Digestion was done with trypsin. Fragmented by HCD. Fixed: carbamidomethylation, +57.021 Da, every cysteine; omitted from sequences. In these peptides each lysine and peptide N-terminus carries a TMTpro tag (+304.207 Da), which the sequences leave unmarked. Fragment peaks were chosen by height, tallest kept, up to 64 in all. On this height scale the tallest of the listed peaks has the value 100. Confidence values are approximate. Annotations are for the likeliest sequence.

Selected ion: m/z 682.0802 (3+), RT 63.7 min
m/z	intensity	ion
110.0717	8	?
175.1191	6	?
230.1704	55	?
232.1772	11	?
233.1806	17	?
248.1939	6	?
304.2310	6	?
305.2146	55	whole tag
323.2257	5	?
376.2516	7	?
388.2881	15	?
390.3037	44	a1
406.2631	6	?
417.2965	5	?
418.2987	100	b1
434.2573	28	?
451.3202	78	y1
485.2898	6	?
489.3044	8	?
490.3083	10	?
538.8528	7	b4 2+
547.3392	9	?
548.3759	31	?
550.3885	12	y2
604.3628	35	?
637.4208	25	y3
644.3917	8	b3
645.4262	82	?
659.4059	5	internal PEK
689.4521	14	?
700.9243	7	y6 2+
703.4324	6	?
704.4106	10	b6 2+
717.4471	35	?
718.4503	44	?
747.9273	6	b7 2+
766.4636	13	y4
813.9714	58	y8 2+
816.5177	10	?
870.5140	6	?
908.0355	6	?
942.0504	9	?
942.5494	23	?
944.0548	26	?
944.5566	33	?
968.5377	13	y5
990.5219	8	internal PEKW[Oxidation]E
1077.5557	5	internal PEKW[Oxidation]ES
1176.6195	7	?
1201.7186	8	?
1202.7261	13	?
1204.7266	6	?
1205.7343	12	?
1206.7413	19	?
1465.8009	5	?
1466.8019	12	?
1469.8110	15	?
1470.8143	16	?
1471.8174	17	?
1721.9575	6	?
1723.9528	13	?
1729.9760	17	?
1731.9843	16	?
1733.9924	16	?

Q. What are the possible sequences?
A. {"LPEKW[Oxidation]ESVK": "high"}

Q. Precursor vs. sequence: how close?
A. A theoretical m/z of 682.0801 puts the error at +0.1 ppm.

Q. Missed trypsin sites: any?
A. 1; cleavage was missed after K4.

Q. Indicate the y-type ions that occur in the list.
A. y1, y2, y3, y4, y5, y6 and y8.

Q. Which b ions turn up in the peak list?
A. b1, b3, b4, b6 and b7.